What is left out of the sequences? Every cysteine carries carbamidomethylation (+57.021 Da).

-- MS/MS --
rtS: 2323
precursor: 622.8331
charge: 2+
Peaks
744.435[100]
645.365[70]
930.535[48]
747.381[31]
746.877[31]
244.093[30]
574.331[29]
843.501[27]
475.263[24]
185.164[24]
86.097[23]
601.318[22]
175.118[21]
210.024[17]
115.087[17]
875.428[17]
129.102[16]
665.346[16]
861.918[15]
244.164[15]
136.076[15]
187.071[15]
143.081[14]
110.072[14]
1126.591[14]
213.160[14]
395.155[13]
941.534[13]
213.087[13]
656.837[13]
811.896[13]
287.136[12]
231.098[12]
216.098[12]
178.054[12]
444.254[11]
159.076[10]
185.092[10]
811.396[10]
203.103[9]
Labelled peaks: 175.118 [y1 +R]; 475.263 [y5]; 574.331 [y6 +V]; 645.365 [y7 +A]; 744.435 [y8 +V]; 843.501 [y9 +V]; 930.535 [y10 +S]; 187.071 [b2 +GE]; 244.093 [b3 +G]; 159.076 [a2]; 216.098 [a3]; 115.087 [int AA-CO]; 143.081 [int AA]
Leading candidate: GEGASVVAVTAAGR
How sure: confident
Modified residues: none; Elemental formula: C51H89N17O19; Error: -0.3 ppm; Cleavages seen: 9 of 13; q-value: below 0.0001; Protein: Capsular polysaccharide biosynthesis protein (RAM_38020, A0A9R0P4J8); Organism: Amycolatopsis mediterranei; Measured neutral mass: 1243.652 Da; Residues whose order the peaks leave open: G1-E2, T10-G13

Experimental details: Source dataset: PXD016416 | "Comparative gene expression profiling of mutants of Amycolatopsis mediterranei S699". The sample was obtained from Amycolatopsis mediterranei S699. The digestion used trypsin. Note that the instrument was Q Exactive.